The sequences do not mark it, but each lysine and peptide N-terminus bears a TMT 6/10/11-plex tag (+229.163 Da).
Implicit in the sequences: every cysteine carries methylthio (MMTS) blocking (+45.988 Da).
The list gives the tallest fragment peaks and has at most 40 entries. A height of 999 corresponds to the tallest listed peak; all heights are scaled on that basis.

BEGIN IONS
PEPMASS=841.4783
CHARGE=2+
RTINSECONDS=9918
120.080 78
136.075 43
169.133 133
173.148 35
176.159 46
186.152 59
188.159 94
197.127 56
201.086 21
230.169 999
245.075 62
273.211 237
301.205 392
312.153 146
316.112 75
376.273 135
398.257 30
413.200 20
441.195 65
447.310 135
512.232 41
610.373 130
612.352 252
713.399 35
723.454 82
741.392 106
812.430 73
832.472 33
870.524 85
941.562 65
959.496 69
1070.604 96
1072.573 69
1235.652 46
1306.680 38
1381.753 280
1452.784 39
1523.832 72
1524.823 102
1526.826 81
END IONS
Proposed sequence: APVDEAFLYAK (99%)
Calculated mass: 1680.9493 Da; Precursor error: -4.3 ppm; Bond coverage: 9 of 10; Protein match: Xaa-Pro aminopeptidase 3 (Xpnpep3, B5DEQ3); Protein's organism: Rattus norvegicus
Fragment ions:
- imm(F), 120.080
- imm(Y), 136.075
- int(PV-CO), 169.133
- int(PV), 197.127
- int(EA), 201.086
- intact tag, 230.169
- int(DE), 245.075
- a1+, 273.211
- b1+, 301.205
- int(PVD), 312.153
- int(DEA), 316.112
- y1+, 376.273
- b2+, 398.257
- int(PVDE), 441.195
- y2+, 447.310
- int(PVDEA), 512.232
- y3+, 610.373
- b4+, 612.352
- a5+, 713.399
- y4+, 723.454
- b5+, 741.392
- b6+, 812.430
- precursor-H2O++, 832.472
- y5+, 870.524
- y6+, 941.562
- b7+, 959.496
- y7+, 1070.604
- b8+, 1072.573
- b9+, 1235.652
- b10+, 1306.680
- y10+, 1381.753

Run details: Species listed for the study: Mus musculus and Rattus norvegicus. Proteolysis was carried out with trypsin. The mass spectrometer used for acquisition was Q Exactive HF.